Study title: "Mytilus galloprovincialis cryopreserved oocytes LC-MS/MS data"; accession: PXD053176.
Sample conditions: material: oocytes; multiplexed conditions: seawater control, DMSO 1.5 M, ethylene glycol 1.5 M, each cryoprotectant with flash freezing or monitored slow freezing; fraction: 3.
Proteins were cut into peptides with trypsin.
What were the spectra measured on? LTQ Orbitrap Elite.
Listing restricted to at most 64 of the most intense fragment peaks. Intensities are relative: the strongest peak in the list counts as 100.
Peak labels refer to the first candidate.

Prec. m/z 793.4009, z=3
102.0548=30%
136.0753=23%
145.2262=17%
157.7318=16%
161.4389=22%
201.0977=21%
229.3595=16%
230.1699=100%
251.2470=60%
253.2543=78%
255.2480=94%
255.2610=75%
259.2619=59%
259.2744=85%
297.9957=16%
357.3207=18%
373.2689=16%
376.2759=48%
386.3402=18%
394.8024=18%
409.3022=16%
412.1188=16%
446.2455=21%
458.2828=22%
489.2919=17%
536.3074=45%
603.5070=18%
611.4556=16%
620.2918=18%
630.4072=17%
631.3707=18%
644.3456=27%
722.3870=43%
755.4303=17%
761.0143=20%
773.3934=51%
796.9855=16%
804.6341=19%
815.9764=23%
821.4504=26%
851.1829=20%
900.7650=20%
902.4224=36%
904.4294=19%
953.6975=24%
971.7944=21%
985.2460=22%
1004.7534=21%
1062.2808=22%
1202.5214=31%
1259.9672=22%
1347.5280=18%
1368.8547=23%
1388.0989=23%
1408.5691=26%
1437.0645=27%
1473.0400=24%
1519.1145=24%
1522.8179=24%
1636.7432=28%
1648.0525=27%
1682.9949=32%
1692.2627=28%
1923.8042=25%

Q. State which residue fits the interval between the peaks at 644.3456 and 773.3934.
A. Between the peaks lies a gap of 129.0478, matching glutamate (E), for which the residue mass is 129.0426.

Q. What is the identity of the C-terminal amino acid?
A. Lysine [K].

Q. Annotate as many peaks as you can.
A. 376.2759 -> y1 | 536.3074 -> y2 | 722.3870 -> y3 | 821.4504 -> y4 | 446.2455 -> b2 | 644.3456 -> b4 | 773.3934 -> b5 | 902.4224 -> b6 | 102.0548 -> immonium E | 230.1699 -> cleaved tag

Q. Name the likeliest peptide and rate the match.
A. [TMT6plex]-SEPTEEANDELIVWC[Carbamidomethyl]K[TMT6plex] (high)

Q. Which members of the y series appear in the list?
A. y1, y2, y3 and y4.